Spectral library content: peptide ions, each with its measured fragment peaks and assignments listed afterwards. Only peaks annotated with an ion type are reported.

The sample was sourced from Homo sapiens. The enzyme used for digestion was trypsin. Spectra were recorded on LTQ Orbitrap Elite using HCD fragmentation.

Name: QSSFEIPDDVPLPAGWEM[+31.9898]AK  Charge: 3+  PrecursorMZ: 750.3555
120.081 35 Imm-F
129.066 6 internal-AG
129.103 6 y1-H2O
141.103 17 internal-PA-CO
147.113 5 y1
169.098 13 internal-PA
183.150 58 internal-IP-CO
207.113 7 internal-SF-CO
211.145 20 internal-IP
213.087 13 internal-PD
216.098 7 b2
218.150 5 y2
226.119 9 internal-PAG
235.108 6 internal-SF
243.135 7 internal-EI
277.119 20 internal-FE
328.115 89 internal-PDD
364.152 10 y3-NH3
381.180 19 y3
390.204 5 internal-FEI
427.184 17 internal-PDDV
433.173 18 b4-NH3
441.199 6 internal-IPDD
444.189 7 internal-AGWE
451.184 11 internal-SSFE
461.212 39 y8++
492.210 6 y4-H2O
510.224 13 y4
541.243 6 internal-PAGWE
561.231 16 b5-H2O
562.217 15 b5-NH3
579.241 16 b5
664.332 5 a6
674.316 15 b6-H2O
692.326 15 b6
696.304 7 y5
704.272 7 internal-PAGWEM[+31.9898]
753.325 33 y6
824.362 25 y7
903.407 5 y8-H2O
921.415 100 y8
1001.422 7 b9-H2O
1019.436 6 b9
1034.498 7 y9
1118.506 5 b10
1131.552 28 y10
Match probability: 0.90